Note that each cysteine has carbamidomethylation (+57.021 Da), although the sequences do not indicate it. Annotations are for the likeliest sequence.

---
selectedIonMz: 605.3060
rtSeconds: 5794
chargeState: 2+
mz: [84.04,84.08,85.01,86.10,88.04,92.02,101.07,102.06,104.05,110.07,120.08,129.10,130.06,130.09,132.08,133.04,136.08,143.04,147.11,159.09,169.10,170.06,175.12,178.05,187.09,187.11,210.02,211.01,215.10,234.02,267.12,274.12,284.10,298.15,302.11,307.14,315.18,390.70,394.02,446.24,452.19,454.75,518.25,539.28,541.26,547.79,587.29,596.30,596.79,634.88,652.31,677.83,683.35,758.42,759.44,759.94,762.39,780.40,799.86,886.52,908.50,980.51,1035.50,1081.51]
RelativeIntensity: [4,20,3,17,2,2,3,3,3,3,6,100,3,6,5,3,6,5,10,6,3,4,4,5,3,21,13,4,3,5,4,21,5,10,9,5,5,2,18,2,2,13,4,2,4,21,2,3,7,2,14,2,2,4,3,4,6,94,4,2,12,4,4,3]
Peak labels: -
Interpretation: no peptide assigned
Measured neutral mass: 1208.597 Da

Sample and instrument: The study's record names Homo sapiens and Mus musculus. The peptides come from proteins digested with trypsin. For these measurements the instrument was Q Exactive.